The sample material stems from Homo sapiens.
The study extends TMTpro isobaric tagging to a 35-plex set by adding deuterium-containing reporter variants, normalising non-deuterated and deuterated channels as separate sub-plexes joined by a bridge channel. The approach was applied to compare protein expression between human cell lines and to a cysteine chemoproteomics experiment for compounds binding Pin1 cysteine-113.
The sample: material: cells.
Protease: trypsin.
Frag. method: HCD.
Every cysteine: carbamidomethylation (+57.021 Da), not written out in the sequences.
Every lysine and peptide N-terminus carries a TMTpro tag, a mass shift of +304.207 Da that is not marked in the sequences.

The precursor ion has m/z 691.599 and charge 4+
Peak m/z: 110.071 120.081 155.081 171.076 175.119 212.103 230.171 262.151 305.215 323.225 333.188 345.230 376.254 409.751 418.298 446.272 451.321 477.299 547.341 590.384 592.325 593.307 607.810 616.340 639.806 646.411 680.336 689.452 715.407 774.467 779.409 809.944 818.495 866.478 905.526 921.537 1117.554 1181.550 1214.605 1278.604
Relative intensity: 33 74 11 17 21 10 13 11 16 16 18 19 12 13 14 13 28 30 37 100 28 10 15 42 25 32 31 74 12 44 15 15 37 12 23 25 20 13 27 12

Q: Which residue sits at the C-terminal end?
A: Arginine [R].

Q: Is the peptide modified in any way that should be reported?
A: Reportable modification: yes; oxidation on M22.

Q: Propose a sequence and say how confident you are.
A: ATLVESSTSGFTPGGGGSSVSM(ox)IASR
Estimated confidence: 99%

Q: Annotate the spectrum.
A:
y1 175.119
y2 262.151
y3 333.188
y4 446.272
y5 593.307
y6 680.336
y7 779.409
y13 1181.550
y14 1278.604
y14^2 639.806
b1 376.254
b2 477.299
b3 590.384
b4 689.452
b5 818.495
b6 905.526
y6-CH4SO 616.340
y7-CH4SO 715.407
y13-CH4SO 1117.554
y14-CH4SO 1214.605
y14-CH4SO^2 607.810
internal PG 155.081
internal PGG 212.103
Imm-F 120.081
cleaved tag 305.215

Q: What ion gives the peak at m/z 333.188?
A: Ion: y3. m/z: 333.188. Corresponds to the last 3 residues (ASR), charge 1+.